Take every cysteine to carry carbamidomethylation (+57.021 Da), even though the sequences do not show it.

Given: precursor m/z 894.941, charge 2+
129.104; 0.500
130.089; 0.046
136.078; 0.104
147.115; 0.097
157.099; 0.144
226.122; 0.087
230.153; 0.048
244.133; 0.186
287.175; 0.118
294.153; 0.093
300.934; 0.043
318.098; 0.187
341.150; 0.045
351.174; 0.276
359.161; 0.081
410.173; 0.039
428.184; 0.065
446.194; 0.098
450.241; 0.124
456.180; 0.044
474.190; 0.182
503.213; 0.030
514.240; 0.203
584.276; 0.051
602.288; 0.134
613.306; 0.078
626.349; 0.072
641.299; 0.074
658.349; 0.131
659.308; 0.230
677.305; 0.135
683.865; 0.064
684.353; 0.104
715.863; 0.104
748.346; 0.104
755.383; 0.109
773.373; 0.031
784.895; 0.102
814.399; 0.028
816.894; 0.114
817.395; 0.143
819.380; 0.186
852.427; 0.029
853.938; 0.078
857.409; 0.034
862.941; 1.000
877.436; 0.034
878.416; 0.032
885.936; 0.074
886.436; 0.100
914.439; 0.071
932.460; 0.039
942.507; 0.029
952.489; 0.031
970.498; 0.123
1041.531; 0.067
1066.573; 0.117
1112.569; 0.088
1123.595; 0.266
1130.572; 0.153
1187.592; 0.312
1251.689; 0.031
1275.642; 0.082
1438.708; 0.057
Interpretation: GVSDDKGPTIAAYYGM[Oxidation]K [99%]
Elemental formula: C78H121N19O27S | Calculated mass: 1787.8400 Da | Share of listed intensity explained: 93% | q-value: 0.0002 | Residues the ladder does not order: G1-V2, P8-T9
Fragment assignments: a2 at 129.10, y1-NH3 at 130.09, immonium Y at 136.08, y1 at 147.12, b2 at 157.10, b3-H2O at 226.12, y2-CH4SO at 230.15, b3 at 244.13, y3-CH4SO at 287.18, y2 at 294.15, int SDD at 318.10, b4-H2O at 341.15, y3 at 351.17, b4 at 359.16, a5 at 446.19, y4-CH4SO at 450.24, b5-H2O at 456.18, b5 at 474.19, y4 at 514.24, b6-H2O at 584.28, b6 at 602.29, y5-CH4SO at 613.31, y12-CH4SO++ at 626.35, b7-H2O at 641.30, y12++ at 658.35, b7 at 659.31, y5 at 677.31, y13-CH4SO++ at 683.87, y13++ at 715.86, y6 at 748.35, y7-CH4SO at 755.38, y14++ at 773.37, y15-CH4SO++ at 784.90, y15++ at 816.89, y15++ isotope at 817.40, y7 at 819.38, b9 at 857.41, parent-CH4SO++ at 862.94, parent-H2O++ at 885.94, parent-H2O++ isotope at 886.44, y8 at 932.46, a10 at 942.51, b10-H2O at 952.49, b10 at 970.50, b11 at 1041.53, y10-CH4SO at 1066.57, b12 at 1112.57, y11-CH4SO at 1123.60, y10 at 1130.57, y11 at 1187.59, y12-CH4SO at 1251.69, b13 at 1275.64, b14 at 1438.71

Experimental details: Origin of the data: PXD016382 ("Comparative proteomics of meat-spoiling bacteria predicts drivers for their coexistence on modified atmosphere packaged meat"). Sample details: material: bacterial cells; medium: meat simulation medium; time: exponential growth phase. Digestion of the proteins employed trypsin. The peptide ions were fragmented by HCD; the mass spectrometer was Q Exactive HF-X.